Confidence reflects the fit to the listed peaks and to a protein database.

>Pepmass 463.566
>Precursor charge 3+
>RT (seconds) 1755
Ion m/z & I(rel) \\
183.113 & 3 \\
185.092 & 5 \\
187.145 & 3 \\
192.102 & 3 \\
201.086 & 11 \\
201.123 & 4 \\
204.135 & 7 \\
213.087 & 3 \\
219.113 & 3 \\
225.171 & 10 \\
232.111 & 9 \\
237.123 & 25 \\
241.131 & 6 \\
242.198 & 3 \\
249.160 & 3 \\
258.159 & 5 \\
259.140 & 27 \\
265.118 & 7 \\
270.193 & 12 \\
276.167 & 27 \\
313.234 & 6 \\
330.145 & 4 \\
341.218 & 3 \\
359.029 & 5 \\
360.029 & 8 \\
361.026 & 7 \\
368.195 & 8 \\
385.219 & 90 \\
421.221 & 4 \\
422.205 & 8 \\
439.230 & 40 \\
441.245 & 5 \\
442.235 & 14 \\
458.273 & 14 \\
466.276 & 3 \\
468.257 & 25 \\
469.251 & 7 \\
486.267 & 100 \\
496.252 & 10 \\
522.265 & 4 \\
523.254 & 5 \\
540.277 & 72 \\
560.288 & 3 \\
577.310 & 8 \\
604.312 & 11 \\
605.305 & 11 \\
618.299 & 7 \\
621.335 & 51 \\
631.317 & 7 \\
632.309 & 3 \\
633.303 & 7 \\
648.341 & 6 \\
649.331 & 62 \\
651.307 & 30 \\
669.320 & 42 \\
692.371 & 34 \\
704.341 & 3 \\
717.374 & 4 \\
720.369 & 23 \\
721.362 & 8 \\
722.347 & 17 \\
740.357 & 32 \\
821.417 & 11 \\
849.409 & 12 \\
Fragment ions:
276.17,y2
439.23,y3
540.28,y4
669.32,y5
740.36,y6
270.19,b2
385.22,b3
486.27,b4
649.33,b5
720.37,b6
849.41,b7
258.16,y2-H2O
259.14,y2-NH3
421.22,y3-H2O
422.21,y3-NH3
522.27,y4-H2O
523.25,y4-NH3
651.31,y5-H2O
722.35,y6-H2O
368.20,b3-NH3
468.26,b4-H2O
631.32,b5-H2O
632.31,b5-NH3
242.20,a2
458.27,a4
621.34,a5
692.37,a6
821.42,a7
201.09,internal-AE
237.12,internal-TY-CO
265.12,internal-TY
Interpretation: RLDTYAETYTR, 0.99
Calculated mass: 1387.6732 Da; Explained intensity: 81%; Taxon: Leishmania mexicana; Order not fixed by the main ion series: R1-L2, T10-R11

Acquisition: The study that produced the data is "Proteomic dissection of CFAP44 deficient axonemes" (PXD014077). organism=Leishmania mexicana MHOM/GT/2001/U1103. Experimental condition: strain: MHOM/GT/2001/U1103 Cas9 T7; material: flagellar skeletons (axonemes) of promastigotes; genotype: parental (Cas9 T7); extract: detergent- and salt-insoluble flagellar skeleton fraction. The protease used was trypsin. MS2 spectra: HCD, acquired on Q Exactive.